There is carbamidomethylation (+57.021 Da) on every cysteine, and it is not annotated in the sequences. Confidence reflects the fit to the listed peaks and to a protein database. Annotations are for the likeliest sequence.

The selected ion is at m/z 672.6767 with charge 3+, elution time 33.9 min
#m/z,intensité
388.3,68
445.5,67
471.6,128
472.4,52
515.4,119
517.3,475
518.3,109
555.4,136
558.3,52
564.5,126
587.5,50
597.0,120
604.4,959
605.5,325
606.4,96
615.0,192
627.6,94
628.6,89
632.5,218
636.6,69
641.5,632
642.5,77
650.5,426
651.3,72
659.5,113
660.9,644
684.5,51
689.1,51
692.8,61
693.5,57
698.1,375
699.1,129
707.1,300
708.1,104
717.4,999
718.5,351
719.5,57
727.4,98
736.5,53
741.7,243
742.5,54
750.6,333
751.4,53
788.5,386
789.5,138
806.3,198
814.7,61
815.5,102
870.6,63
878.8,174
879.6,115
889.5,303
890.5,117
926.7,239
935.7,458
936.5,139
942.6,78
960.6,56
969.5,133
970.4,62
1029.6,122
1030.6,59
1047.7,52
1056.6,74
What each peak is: 388.3 y3 +QLK, 517.3 y4 +E, 604.4 y5 +S, 717.4 y6 +L, 788.5 y7 +A, 889.5 y8 +T, 960.6 y9 +A, 1047.7 y10 +S, 558.3 b5, 806.3 b7 +TF, 969.5 b8 +Y, 1056.6 b9 +S, 564.5 b10^2 +A, 615.0 b11^2 +T, 650.5 b12^2 +A, 707.1 b13^2 +L, 750.6 b14^2 +S, 935.7 b17^2 +EQL, 515.4 y10-H2O^2, 555.4 b10-H2O^2, 641.5 b12-H2O^2, 698.1 b13-H2O^2, 926.7 b17-H2O^2, 518.3 y4 iso1, 605.5 y5 iso1, 718.5 y6 iso1, 789.5 y7 iso1, 890.5 y8 iso1, 970.4 b8 iso1
Interpretation: GGKWETFYSATALSEQLK
Chance of being right: 99%
Mods: none
Theoretical neutral mass: 2015.0000 Da
Share of listed intensity explained: 68%
Cleavages seen: 11 of 17
Stretches of unproven order: G1-E5, T6-F7, Q16-L17

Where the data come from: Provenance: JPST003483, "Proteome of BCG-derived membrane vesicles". The material is from Mycobacterium tuberculosis variant bovis BCG. The proteomes of membrane vesicles (extracellular vesicles) from Mycobacterium bovis BCG were compared between two culture conditions: static culture in Sauton's medium, used for vaccine production, and planktonic culture in Mueller-Hinton II broth. Two samples came from each condition. The sample: strain: BCG; material: membrane vesicles; extract: SDS-PAGE in-gel tryptic digest. Protease: trypsin. Instrument = LTQ Orbitrap Velos Pro. MS2 resolution: low (0.5 m/z tolerance).